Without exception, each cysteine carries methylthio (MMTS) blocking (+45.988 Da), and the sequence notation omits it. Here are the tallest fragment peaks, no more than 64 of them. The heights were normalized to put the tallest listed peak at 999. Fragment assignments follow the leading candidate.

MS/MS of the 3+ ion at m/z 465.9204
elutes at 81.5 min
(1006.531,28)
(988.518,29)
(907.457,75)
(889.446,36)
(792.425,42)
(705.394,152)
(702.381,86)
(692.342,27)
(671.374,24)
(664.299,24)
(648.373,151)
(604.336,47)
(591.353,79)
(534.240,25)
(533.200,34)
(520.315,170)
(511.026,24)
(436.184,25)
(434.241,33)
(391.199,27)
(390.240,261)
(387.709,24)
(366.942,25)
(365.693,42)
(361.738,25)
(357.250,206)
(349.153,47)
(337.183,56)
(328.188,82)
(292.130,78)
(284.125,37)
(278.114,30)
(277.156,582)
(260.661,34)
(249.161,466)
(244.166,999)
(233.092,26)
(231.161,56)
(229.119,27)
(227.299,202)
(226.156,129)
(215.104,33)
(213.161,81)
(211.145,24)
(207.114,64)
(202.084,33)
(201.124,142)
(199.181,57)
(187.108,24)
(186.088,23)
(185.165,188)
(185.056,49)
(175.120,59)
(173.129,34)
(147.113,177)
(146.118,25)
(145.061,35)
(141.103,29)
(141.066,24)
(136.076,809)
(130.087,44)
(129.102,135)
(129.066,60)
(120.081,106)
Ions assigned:
129.066,int. GA
129.102,y1-H2O
130.087,y1-NH3
136.076,immonium Y
145.061,int. SG
147.113,y1
185.165,int. LV-CO
186.088,int. GGA
187.108,int. VD-CO
202.084,int. SGG
211.145,int. LP
213.161,int. LV
215.104,int. VD
226.156,y2-H2O
244.166,y2
249.161,a2
260.661,y4++
277.156,b2
292.130,int. GAY
328.188,int. LVD
349.153,int. GGAY
357.250,y3
387.709,y8-H2O++
390.240,b3
520.315,y4
591.353,y5
604.336,b5
648.373,y6
705.394,y7
792.425,y8
889.446,y9-H2O
907.457,y9
988.518,y10-H2O
1006.531,y10
Ranking:
1. IYLVDSGGAYLPK (99%)
Modifications: none; Elemental formula: C66H102N14O19; Monoisotopic mass: 1394.7446 Da; Mass error: -3.7 ppm; Matched intensity: 79%; Cleavages seen: 11 of 12; Observed mass: 1394.739 Da; Termini: one end was not made by the enzyme; Residues the ladder does not order: I1-Y2

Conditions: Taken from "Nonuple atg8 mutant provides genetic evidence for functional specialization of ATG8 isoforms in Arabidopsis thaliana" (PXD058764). Sample origin: Arabidopsis thaliana. Sample details: strain: Col-0; material: seedlings, 7-day-old; extract: streptavidin pull-down of biotinylated proteins, on-bead trypsin digest. Protein cleavage by trypsin. Instrument: Orbitrap Exploris 480, HCD.